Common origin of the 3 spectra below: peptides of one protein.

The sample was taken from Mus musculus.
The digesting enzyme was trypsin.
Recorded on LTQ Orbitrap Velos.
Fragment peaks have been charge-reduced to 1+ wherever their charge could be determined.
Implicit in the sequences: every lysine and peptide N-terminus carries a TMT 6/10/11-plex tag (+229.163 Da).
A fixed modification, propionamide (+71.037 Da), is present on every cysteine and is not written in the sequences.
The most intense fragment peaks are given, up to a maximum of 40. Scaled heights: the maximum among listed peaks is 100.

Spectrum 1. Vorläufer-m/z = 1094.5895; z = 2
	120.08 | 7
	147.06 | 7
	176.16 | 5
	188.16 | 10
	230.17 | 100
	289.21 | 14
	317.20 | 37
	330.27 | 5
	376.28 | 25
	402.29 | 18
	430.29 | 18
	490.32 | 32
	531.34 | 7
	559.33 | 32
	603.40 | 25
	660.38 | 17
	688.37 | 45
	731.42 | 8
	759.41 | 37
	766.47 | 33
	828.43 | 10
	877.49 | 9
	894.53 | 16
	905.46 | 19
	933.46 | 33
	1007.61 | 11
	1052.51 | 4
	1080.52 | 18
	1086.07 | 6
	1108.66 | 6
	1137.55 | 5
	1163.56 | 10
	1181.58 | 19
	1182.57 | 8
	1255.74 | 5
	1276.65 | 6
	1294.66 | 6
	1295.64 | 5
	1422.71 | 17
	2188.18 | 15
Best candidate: SIEEACFTLQYLNK - 0.99
Ions assigned: y1 (376.28), y2 (490.32), y3 (603.40), y4 (766.47), y5 (894.53), y6 (1007.61), y7 (1108.66), y8 (1255.74), b1 (317.20), b2 (430.29), b3 (559.33), b4 (688.37), b5 (759.41), b6 (933.46), b7 (1080.52), b8 (1181.58), b9 (1294.66), b10 (1422.71), y5-NH3 (877.49), b8-H2O (1163.56), b9-H2O (1276.65), a1 (289.21), a2 (402.29), a3 (531.34), a4 (660.38), a5 (731.42), a6 (905.46), p-NH3²⁺ (1086.07), p (2188.18), imm F (120.08), intact tag (230.17)

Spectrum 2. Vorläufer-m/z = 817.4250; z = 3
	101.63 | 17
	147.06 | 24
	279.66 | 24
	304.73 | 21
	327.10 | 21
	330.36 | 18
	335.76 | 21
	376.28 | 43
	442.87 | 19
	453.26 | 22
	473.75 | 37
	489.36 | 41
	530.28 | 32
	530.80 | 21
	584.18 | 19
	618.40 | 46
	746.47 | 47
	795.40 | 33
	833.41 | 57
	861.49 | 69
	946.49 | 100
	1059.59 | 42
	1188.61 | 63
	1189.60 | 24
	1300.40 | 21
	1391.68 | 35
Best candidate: SWDTNLIECNLDQELK - 0.99
Ions assigned: y1 (376.28), y2 (489.36), y3 (618.40), y4 (746.47), y5 (861.49), y9 (1391.68), b5 (833.41), b6 (946.49), b7 (1059.59), b8 (1188.61)

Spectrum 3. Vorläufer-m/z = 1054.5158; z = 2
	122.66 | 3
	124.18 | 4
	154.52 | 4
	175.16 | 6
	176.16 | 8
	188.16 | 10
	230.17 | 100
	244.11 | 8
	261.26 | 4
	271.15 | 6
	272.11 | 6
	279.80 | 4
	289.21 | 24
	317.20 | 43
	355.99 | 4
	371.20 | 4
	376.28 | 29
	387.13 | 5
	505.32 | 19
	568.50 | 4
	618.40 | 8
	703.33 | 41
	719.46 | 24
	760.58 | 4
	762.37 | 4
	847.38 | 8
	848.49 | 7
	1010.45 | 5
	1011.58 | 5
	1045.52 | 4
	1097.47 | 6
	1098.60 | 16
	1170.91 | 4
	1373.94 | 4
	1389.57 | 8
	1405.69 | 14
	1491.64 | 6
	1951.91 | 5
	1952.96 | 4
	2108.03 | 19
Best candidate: SPCDSGYSYETIEK - 0.99
Ions assigned: y1 (376.28), y2 (505.32), y3 (618.40), y4 (719.46), y5 (848.49), y7 (1098.60), y10 (1405.69), b1 (317.20), b4 (703.33), b6 (847.38), b7 (1010.45), b8 (1097.47), b10 (1389.57), a1 (289.21), p-H2O²⁺ (1045.52), p (2108.03), int. PC-CO (244.11), int. PC (272.11), int. PCD (387.13), intact tag (230.17)

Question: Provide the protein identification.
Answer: Microtubule-associated protein 1B (Map1b, P14873).